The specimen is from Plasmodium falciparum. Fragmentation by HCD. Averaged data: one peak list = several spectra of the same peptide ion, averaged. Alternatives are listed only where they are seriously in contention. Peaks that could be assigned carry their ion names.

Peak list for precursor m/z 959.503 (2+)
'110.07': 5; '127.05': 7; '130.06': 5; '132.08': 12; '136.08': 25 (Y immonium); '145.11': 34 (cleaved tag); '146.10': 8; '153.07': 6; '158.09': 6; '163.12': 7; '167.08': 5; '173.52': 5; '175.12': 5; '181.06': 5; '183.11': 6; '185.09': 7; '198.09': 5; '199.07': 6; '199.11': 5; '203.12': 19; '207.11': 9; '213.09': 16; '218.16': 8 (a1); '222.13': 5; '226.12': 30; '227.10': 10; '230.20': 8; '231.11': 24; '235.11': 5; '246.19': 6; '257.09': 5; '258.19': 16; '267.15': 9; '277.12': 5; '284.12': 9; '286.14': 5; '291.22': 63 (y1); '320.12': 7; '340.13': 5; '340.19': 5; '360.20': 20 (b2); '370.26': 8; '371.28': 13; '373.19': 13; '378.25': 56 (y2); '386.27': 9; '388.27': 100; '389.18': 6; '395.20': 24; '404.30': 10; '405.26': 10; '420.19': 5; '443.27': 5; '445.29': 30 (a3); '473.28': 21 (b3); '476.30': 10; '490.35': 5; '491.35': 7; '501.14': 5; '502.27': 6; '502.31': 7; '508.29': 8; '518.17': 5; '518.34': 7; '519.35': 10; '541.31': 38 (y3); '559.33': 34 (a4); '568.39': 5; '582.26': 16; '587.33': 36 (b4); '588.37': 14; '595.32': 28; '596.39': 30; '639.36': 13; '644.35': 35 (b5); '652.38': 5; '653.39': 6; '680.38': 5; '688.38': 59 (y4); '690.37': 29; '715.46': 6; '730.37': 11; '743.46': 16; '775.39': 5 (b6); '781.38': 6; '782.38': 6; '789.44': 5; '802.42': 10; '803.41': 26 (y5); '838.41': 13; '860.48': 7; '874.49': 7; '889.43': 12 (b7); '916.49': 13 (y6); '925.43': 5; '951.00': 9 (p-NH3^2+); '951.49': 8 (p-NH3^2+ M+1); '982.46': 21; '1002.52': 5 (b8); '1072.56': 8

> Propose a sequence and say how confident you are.
1) [iTRAQ4plex]-TNLNGMNLIDFYSK[iTRAQ4plex] | 0.99

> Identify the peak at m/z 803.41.
m/z 803.41 corresponds to y5, i.e. the last 5 residues (DFYSK), charge 1+.

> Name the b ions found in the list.
b2, b3, b4, b5, b6, b7 and b8.

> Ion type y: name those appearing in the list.
y1, y2, y3, y4, y5 and y6.